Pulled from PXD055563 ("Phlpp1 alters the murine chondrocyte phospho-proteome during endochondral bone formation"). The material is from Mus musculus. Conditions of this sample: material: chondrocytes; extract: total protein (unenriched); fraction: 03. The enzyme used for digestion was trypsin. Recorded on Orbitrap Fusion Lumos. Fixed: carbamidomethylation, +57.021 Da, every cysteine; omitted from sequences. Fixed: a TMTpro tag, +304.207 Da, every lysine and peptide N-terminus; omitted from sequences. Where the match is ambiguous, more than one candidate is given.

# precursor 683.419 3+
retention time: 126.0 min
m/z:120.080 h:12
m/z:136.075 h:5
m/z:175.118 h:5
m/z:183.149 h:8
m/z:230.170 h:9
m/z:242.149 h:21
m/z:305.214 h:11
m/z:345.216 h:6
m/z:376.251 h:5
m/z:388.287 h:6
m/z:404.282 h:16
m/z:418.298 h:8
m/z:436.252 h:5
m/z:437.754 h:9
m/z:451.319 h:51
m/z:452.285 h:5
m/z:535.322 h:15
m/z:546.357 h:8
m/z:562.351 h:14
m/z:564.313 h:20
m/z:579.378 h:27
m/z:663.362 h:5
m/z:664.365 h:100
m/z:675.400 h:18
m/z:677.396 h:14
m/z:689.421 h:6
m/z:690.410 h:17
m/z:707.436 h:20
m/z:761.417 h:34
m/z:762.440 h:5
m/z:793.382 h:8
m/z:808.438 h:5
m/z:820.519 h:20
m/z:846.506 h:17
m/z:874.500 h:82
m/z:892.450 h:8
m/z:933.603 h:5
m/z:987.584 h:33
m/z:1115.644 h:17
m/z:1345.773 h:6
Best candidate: VMEPILQILQQK (very high, 99%)
Modifications: only the fixed ones | Theoretical neutral mass: 2047.2361 Da | Intensity explained: 75% | Bond coverage: 11 of 11 | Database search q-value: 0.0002 | Source protein: Phosphatidylinositol 4-kinase alpha (Pi4ka, E9Q3L2) | Residues: 636-647 | Organism: Mus musculus
Assignments: internal LQ (242.149); tag ion (305.214); b1 (404.282); y1 (451.319); internal PILQ (452.285); b2 (535.322); y2-NH3 (562.351); y2 (579.378); b3 (664.365); y3-H2O (689.421); y3-NH3 (690.410); y3 (707.436); b4 (761.417); y4 (820.519); a5 (846.506); b5 (874.500); y5 (933.603); b6 (987.584); b7 (1115.644)